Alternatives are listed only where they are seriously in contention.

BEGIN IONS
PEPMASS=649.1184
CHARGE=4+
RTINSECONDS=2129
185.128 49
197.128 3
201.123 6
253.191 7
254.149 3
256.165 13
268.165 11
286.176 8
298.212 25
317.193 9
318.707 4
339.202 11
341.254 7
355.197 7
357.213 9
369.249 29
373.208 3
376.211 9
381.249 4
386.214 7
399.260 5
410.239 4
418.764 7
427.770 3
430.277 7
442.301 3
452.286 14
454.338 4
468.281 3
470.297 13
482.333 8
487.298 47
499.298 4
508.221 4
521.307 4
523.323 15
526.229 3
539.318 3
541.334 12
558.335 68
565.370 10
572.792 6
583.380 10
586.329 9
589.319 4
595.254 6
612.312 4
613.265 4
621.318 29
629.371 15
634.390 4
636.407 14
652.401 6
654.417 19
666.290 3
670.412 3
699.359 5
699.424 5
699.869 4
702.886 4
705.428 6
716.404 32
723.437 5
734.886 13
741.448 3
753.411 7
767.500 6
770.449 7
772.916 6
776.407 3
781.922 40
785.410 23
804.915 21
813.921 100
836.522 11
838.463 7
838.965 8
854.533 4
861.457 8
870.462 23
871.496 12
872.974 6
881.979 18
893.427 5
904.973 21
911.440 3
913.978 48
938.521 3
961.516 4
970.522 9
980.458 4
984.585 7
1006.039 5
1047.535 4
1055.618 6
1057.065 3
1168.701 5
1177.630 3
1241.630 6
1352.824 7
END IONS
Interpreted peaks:
| m/z | ion |
|---|---|
| 317.19 | y3 |
| 430.28 | y4 |
| 487.30 | y5 |
| 558.34 | y6 |
| 629.37 | y7 |
| 716.40 | y8 |
| 572.79 | y12(2+) |
| 1241.63 | y13 |
| 621.32 | y13(2+) |
| 734.89 | y15(2+) |
| 785.41 | y16(2+) |
| 813.92 | y17(2+) |
| 870.46 | y18(2+) |
| 913.98 | y19(2+) |
| 970.52 | y20(2+) |
| 1006.04 | y21(2+) |
| 185.13 | b2 |
| 298.21 | b3 |
| 369.25 | b4 |
| 482.33 | b5 |
| 583.38 | b6 |
| 654.42 | b7 |
| 767.50 | b8 |
| 854.53 | b9 |
| 1352.82 | b14 |
| 1177.63 | y13-CH4SO |
| 589.32 | y13-CH4SO(2+) |
| 612.31 | y13-H2O(2+) |
| 702.89 | y15-CH4SO(2+) |
| 753.41 | y16-CH4SO(2+) |
| 776.41 | y16-H2O(2+) |
| 781.92 | y17-CH4SO(2+) |
| 804.92 | y17-H2O(2+) |
| 838.46 | y18-CH4SO(2+) |
| 861.46 | y18-H2O(2+) |
| 881.98 | y19-CH4SO(2+) |
| 904.97 | y19-H2O(2+) |
| 938.52 | y20-CH4SO(2+) |
| 961.52 | y20-H2O(2+) |
| 565.37 | b6-H2O |
| 636.41 | b7-H2O |
| 836.52 | b9-H2O |
| 341.25 | a4 |
| 454.34 | a5 |
| 201.12 | internal IS |
| 256.17 | internal ALA |
| 268.17 | internal ALT-H2O |
| 286.18 | internal ALT |
| 357.21 | internal ALTA |
| 373.21 | internal TAIS |
| 386.21 | internal GTAR |
| 399.26 | internal LALT |
| 526.23 | internal PPPSM[Oxidation] |
| 613.27 | internal PPPSM[Oxidation]S |
| 838.97 | y18-CH4SO(2+) isotope |
Top candidate: IALALTAISLGTARPPPSM[Oxidation]SAAGLAAR
Confidence in the match: confident, 99%
Molecular formula: C113H197N33O34S | Calculated mass: 2592.4421 Da | Precursor mass error: +0.9 ppm | Intensity explained: 77% | Cleavages seen: 19 of 26 | Source protein: Serine/arginine repetitive matrix protein 2 (SRRM2, Q9UQ35) | Position in protein: 2181-2207

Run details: Biological source: Homo sapiens. Conditions of this sample: strain: HEK293T; material: cells. The peptides result from digestion with trypsin. The experiment used HCD for fragmentation.